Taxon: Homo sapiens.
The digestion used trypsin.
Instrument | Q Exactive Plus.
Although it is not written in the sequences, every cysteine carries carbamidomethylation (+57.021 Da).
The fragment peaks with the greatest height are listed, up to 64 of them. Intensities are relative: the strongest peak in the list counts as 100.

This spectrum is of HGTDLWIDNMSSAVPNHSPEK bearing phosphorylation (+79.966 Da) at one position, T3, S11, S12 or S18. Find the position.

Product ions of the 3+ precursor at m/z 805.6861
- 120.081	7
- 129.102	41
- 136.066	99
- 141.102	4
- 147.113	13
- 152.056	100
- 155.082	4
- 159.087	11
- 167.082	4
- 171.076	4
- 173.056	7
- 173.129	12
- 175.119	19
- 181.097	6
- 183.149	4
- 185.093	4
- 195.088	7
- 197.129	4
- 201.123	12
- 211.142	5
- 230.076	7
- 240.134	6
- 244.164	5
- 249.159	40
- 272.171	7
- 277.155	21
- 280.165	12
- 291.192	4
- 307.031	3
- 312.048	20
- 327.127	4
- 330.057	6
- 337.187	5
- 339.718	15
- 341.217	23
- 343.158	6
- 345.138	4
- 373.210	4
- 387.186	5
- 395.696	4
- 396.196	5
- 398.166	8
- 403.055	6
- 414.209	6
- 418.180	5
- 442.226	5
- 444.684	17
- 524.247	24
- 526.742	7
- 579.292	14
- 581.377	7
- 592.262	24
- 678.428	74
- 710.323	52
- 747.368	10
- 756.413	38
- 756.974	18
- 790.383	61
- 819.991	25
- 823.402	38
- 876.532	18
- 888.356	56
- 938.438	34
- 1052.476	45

The fragment evidence, y7^2+ at 444.684 and y7 at 888.356, agrees with S18 but not with S12. Compatible with y7^2+ at 444.684 and y7 at 888.356: S18. Not compatible: S11. It is S18, and not T3, that fits b6 at 710.323, y7 at 888.356 and b9 at 1052.476. The peptide is HGTDLWIDNMSSAVPNHS[+79.9663]PEK, with the modification on S18.

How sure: 99%
Marked peaks: y1 (147.113), y3 (373.210), y7 (888.356), y7^2+ (444.684), b2 (195.088), b5 (524.247), b6 (710.323), b7 (823.402), b8 (938.438), b9 (1052.476), b9^2+ (526.742), b10^2+ (592.262), y1-H2O (129.102), y4-H3PO4 (442.226), y5-H3PO4 (579.292), y7-H3PO4 (790.383), y7-H3PO4^2+ (395.696), internal-GTDL (387.186)